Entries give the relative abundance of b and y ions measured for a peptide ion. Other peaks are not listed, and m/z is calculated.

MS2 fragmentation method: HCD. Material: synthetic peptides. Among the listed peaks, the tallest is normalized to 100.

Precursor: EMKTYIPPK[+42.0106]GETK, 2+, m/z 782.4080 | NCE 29
MZ 147.113 INT 2 y1
MZ 248.160 INT 3 y2
MZ 434.225 INT 2 y4
MZ 490.233 INT 3 b4
MZ 652.366 INT 6 y11 2+
MZ 653.296 INT 6 b5
MZ 701.383 INT 10 y6
MZ 766.380 INT 8 b6
MZ 798.436 INT 100 y7
MZ 911.520 INT 15 y8
MZ 1074.583 INT 10 y9
MZ 1175.631 INT 17 y10

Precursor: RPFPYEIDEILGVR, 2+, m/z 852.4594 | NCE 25
MZ 175.119 INT 28 y1
MZ 254.161 INT 16 b2
MZ 401.230 INT 6 b3
MZ 557.377 INT 34 y5
MZ 686.420 INT 100 y6
MZ 687.359 INT 3 b11 2+
MZ 715.869 INT 9 b12 2+
MZ 790.388 INT 22 b6
MZ 914.531 INT 12 y8
MZ 1018.499 INT 81 b8
MZ 1043.573 INT 3 y9
MZ 1147.542 INT 22 b9
MZ 1260.626 INT 9 b10
MZ 1303.689 INT 6 y11
MZ 1373.710 INT 9 b11
MZ 1430.731 INT 6 b12
MZ 1450.758 INT 12 y12
MZ 1529.800 INT 12 b13
MZ 1547.810 INT 25 y13

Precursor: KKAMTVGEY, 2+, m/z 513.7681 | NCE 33
MZ 182.081 INT 100 y1
MZ 257.197 INT 9 b2
MZ 311.124 INT 3 y2
MZ 328.234 INT 4 b3
MZ 358.710 INT 2 b7 2+
MZ 368.145 INT 5 y3
MZ 423.231 INT 8 b8 2+
MZ 459.275 INT 10 b4
MZ 467.214 INT 2 y4
MZ 560.323 INT 12 b5
MZ 659.391 INT 27 b6
MZ 716.412 INT 21 b7
MZ 845.455 INT 42 b8
MZ 898.434 INT 5 y8

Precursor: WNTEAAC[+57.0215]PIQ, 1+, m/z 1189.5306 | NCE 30
MZ 147.076 INT 32 y1
MZ 260.160 INT 17 y2
MZ 301.130 INT 18 b2
MZ 357.213 INT 100 y3
MZ 402.177 INT 14 b3
MZ 517.244 INT 77 y4
MZ 531.220 INT 8 b4
MZ 588.281 INT 3 y5
MZ 602.257 INT 11 b5
MZ 659.318 INT 3 y6
MZ 673.294 INT 19 b6
MZ 833.325 INT 10 b7
MZ 930.377 INT 2 b8

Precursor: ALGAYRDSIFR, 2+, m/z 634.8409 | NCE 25
MZ 175.119 INT 52 y1
MZ 185.128 INT 15 b2
MZ 242.150 INT 8 b3
MZ 313.187 INT 4 b4
MZ 322.187 INT 5 y2
MZ 435.271 INT 3 y3
MZ 522.303 INT 100 y4
MZ 542.780 INT 10 y9 2+
MZ 599.322 INT 3 y10 2+
MZ 632.352 INT 6 b6
MZ 637.330 INT 13 y5
MZ 747.378 INT 78 b7
MZ 834.410 INT 4 b8
MZ 947.495 INT 16 b9
MZ 1094.563 INT 32 b10

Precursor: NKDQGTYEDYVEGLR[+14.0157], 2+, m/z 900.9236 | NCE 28
MZ 189.135 INT 9 y1
MZ 243.145 INT 40 b2
MZ 358.172 INT 38 b3
MZ 359.240 INT 35 y3
MZ 486.231 INT 14 b4
MZ 488.283 INT 10 y4
MZ 750.414 INT 40 y6
MZ 807.363 INT 11 b7
MZ 843.902 INT 51 y14 2+
MZ 865.441 INT 33 y7
MZ 994.484 INT 39 y8
MZ 1051.433 INT 12 b9
MZ 1157.547 INT 53 y9
MZ 1258.595 INT 56 y10
MZ 1315.616 INT 100 y11
MZ 1442.607 INT 13 b12
MZ 1443.675 INT 60 y12
MZ 1558.702 INT 92 y13

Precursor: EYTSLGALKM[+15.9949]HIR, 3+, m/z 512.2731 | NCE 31
MZ 175.119 INT 13 y1
MZ 286.652 INT 2 y4 2+
MZ 288.203 INT 5 y2
MZ 293.113 INT 5 b2
MZ 350.700 INT 7 y5 2+
MZ 407.242 INT 11 y6 2+
MZ 425.262 INT 11 y3
MZ 442.760 INT 9 y7 2+
MZ 471.271 INT 100 y8 2+
MZ 527.813 INT 52 y9 2+
MZ 571.329 INT 71 y10 2+
MZ 572.297 INT 16 y4
MZ 621.853 INT 72 y11 2+
MZ 700.392 INT 11 y5
MZ 703.385 INT 6 y12 2+
MZ 813.476 INT 5 y6
MZ 941.535 INT 7 y8

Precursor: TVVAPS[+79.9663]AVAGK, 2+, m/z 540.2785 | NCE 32
MZ 147.113 INT 18 y1
MZ 201.123 INT 100 b2
MZ 204.134 INT 6 y2
MZ 275.171 INT 15 y3
MZ 300.192 INT 32 b3
MZ 355.168 INT 54 y7 2+
MZ 371.229 INT 7 b4
MZ 374.240 INT 6 y4
MZ 390.686 INT 8 y8 2+
MZ 445.277 INT 8 y5
MZ 709.328 INT 16 y7
MZ 780.365 INT 23 y8
MZ 879.434 INT 40 y9

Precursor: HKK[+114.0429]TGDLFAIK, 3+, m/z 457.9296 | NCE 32
MZ 147.113 INT 100 y1
MZ 260.197 INT 32 y2
MZ 266.161 INT 19 b2
MZ 305.177 INT 10 b4 2+
MZ 331.234 INT 26 y3
MZ 333.688 INT 4 b5 2+
MZ 391.201 INT 26 b6 2+
MZ 447.743 INT 30 b7 2+
MZ 478.302 INT 38 y4
MZ 508.299 INT 6 b3
MZ 521.277 INT 38 b8 2+
MZ 556.796 INT 41 b9 2+
MZ 591.386 INT 23 y5
MZ 617.861 INT 5 y10 2+
MZ 666.368 INT 5 b5
MZ 706.413 INT 12 y6
MZ 763.435 INT 20 y7
MZ 781.395 INT 12 b6
MZ 864.483 INT 11 y8
MZ 894.479 INT 12 b7
MZ 1112.585 INT 16 b9

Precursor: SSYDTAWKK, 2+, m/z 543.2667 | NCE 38
MZ 147.113 INT 40 y1
MZ 175.071 INT 63 b2
MZ 275.208 INT 100 y2
MZ 317.190 INT 3 y5 2+
MZ 374.703 INT 3 y6 2+
MZ 453.162 INT 7 b4
MZ 456.235 INT 13 y7 2+
MZ 461.287 INT 67 y3
MZ 499.751 INT 10 y8 2+
MZ 532.324 INT 37 y4
MZ 633.372 INT 73 y5
MZ 748.399 INT 97 y6
MZ 911.462 INT 37 y7
MZ 998.494 INT 7 y8

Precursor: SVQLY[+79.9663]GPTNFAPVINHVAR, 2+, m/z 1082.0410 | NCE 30
MZ 175.119 INT 8 y1
MZ 187.108 INT 9 b2
MZ 246.156 INT 10 y2
MZ 315.166 INT 42 b3
MZ 345.224 INT 6 y3
MZ 428.250 INT 12 b4
MZ 482.283 INT 10 y4
MZ 596.326 INT 24 y5
MZ 671.280 INT 10 b5
MZ 709.410 INT 18 y6
MZ 718.394 INT 2 y13 2+
MZ 728.302 INT 3 b6
MZ 746.905 INT 8 y14 2+
MZ 808.479 INT 3 y7
MZ 868.419 INT 7 y15 2+
MZ 905.532 INT 100 y8
MZ 924.961 INT 10 y16 2+
MZ 976.569 INT 38 y9
MZ 1123.637 INT 25 y10
MZ 1187.513 INT 6 b10
MZ 1237.680 INT 10 y11
MZ 1258.550 INT 2 b11
MZ 1338.728 INT 3 y12
MZ 1435.781 INT 26 y13
MZ 1492.802 INT 52 y14
MZ 1735.832 INT 9 y15

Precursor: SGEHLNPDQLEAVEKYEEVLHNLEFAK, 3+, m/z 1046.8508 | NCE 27
MZ 365.218 INT 22 y3
MZ 411.162 INT 44 b4
MZ 524.246 INT 67 b5
MZ 610.781 INT 11 b11 2+
MZ 638.289 INT 78 b6
MZ 646.299 INT 22 b12 2+
MZ 721.388 INT 22 y6
MZ 858.447 INT 33 y7
MZ 970.455 INT 11 b17 2+
MZ 971.531 INT 22 y8
MZ 1070.599 INT 11 y9
MZ 1199.642 INT 11 y10
MZ 1251.132 INT 100 y21 2+
MZ 1308.153 INT 67 y22 2+
MZ 1328.684 INT 11 y11
MZ 1364.695 INT 33 y23 2+
MZ 1390.660 INT 11 b13
MZ 1491.748 INT 22 y12

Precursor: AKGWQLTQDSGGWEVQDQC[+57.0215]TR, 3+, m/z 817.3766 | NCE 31
MZ 175.119 INT 22 y1
MZ 200.139 INT 8 b2
MZ 276.167 INT 15 y2
MZ 404.174 INT 9 y6 2+
MZ 436.197 INT 19 y3
MZ 564.256 INT 60 y4
MZ 571.299 INT 7 b5
MZ 679.283 INT 65 y5
MZ 684.383 INT 16 b6
MZ 708.339 INT 6 b13 2+
MZ 772.860 INT 10 b14 2+
MZ 785.430 INT 8 b7
MZ 807.341 INT 100 y6
MZ 906.410 INT 67 y7
MZ 913.489 INT 5 b8
MZ 1028.516 INT 10 b9
MZ 1035.452 INT 48 y8
MZ 1172.569 INT 6 b11
MZ 1221.532 INT 5 y9
MZ 1229.591 INT 17 b12
MZ 1278.553 INT 6 y10